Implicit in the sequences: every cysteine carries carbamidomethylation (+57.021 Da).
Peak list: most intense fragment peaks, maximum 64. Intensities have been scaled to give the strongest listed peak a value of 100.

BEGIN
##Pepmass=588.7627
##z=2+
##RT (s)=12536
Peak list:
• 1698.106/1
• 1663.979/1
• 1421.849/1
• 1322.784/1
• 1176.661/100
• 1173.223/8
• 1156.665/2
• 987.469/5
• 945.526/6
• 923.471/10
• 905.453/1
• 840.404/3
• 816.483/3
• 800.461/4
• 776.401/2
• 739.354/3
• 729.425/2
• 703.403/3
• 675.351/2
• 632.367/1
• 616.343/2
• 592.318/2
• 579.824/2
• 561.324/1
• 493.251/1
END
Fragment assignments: 493.251 y4, 592.318 y5 +V, 739.354 y6 +M(+15.99), 840.404 y7 +T, 987.469 y8 +F, 675.351 y6-CH4SO, 776.401 y7-CH4SO, 923.471 y8-CH4SO
ID: (+42.01)-M(+15.99)FTM(+15.99)VNGFR (0.90)
Mods: acetylation on the N-terminus, oxidation on M1 and oxidation on M4; Chemical formula: C51H77N13O15S2; Theoretical neutral mass: 1175.5104 Da; Precursor mass error: +0.4 ppm; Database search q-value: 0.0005; Organism: Physcomitrium patens; Precursor neutral mass: 1175.511 Da; Order not fixed by the main ion series: N6-R9

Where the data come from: The specimen is from Physcomitrium patens. Digestion was done with trypsin. MS/MS acquired on LTQ Orbitrap Velos.